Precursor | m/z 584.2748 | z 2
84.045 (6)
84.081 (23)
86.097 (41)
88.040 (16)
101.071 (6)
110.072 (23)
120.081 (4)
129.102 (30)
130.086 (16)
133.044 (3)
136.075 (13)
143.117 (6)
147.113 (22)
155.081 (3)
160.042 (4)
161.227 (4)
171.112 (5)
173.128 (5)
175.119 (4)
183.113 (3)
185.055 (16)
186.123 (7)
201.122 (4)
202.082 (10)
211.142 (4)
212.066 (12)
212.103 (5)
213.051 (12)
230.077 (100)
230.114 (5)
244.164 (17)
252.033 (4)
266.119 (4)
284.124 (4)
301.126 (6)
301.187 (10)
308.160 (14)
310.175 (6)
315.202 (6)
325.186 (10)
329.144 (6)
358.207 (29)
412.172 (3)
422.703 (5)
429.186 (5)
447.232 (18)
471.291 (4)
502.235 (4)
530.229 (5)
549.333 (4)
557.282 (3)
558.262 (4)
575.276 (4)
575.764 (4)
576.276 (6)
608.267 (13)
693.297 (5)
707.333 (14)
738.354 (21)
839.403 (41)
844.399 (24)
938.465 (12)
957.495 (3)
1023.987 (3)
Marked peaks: y1 +K = 147.113; y2 +Y = 310.175; y3 +H = 447.232; y5 +YQ = 738.354; y6 +T = 839.403; y7 +V = 938.465; b2 +DN = 230.077; b3 +V = 329.144; y1-H2O = 129.102; y1-NH3 = 130.086; y4-H2O = 557.282; y4-NH3 = 558.262; b2-H2O = 212.066; b2-NH3 = 213.051; a1 = 88.040; a2 = 202.082; prec-H2O^2 = 575.276; prec-NH3^2 = 575.764; internal VT-CO = 173.128; internal VT-H2O = 183.113; internal VT = 201.122; internal HY = 301.126; internal YQH = 429.186; immonium Q-NH3 = 84.045; immonium K-NH3 = 84.081; immonium Q = 101.071; immonium H = 110.072; immonium Y = 136.075
Rank 1: DNVTYQHYK
Confidence in the match: 0.99
Chemical formula: C52H74N14O17 | Monoisotopic mass: 1166.5356 Da | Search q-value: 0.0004 | Order not fixed by the main ion series: D1-N2, Y5-Q6

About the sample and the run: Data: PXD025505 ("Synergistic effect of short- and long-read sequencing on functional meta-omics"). Sample conditions: organism: human gut metagenome; material: feces; clinical group: healthy; extract: protein fraction from sequential DNA/RNA/protein extraction, in-gel tryptic digest. Proteolytic enzyme: trypsin. Instrument for these spectra: Q Exactive HF.